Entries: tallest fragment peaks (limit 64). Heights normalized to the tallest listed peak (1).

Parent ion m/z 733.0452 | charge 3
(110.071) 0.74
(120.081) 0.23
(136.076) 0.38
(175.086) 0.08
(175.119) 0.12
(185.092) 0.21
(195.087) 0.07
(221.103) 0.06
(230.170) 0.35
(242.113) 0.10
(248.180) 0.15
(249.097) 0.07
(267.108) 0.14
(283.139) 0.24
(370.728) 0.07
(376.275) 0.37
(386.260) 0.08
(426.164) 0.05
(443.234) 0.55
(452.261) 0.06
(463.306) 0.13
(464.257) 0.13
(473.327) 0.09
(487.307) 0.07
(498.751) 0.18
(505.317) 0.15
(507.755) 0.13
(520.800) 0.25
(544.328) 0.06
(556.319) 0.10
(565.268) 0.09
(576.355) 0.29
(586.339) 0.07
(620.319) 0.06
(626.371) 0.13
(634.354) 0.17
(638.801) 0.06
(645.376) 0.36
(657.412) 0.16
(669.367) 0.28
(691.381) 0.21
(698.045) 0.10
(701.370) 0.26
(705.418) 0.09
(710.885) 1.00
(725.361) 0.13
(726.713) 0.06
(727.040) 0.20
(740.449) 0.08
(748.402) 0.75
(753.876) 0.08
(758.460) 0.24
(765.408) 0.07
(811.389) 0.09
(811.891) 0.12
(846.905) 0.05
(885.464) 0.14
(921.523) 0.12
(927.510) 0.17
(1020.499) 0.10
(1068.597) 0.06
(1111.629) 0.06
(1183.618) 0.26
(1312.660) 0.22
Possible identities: {"(+229.16)-GVTGLTYFDEHGDAQ(+0.98)K(+229.16)": "99%"}
Theoretical neutral mass: 2196.1105 Da | Share of listed intensity explained: 59% | Neutral mass: 2196.114 Da
Assignments: 376.275 (y1); 505.317 (y2); 576.355 (y3); 691.381 (y4); 748.402 (y5); 885.464 (y6); 443.234 (y6^2); 507.755 (y7^2); 565.268 (y8^2); 638.801 (y9^2); 386.260 (b2); 487.307 (b3); 544.328 (b4); 657.412 (b5); 758.460 (b6); 921.523 (b7); 1068.597 (b8); 1183.618 (b9); 1312.660 (b10); 725.361 (b11^2); 753.876 (b12^2); 811.389 (b13^2); 846.905 (b14^2); 498.751 (y7-H2O^2); 740.449 (b6-H2O); 727.040 (parent-H2O^3); 195.087 (int(HG)); 249.097 (int(EH-H2O)); 267.108 (int(EH)); 426.164 (int(YFD)); 110.071 (imm. H); 120.081 (imm. F); 136.076 (imm. Y); 230.170 (intact tag); 811.891 (b13^2 iso1)

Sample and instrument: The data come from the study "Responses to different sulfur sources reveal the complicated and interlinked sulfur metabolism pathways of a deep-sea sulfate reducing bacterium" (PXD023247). Sample origin: Oceanidesulfovibrio marinus. Sample conditions: run type: fraction series; strain: CS1; material: cells. Proteolysis was carried out with trypsin. Fragmentation was carried out by HCD, with Q Exactive Plus as the instrument.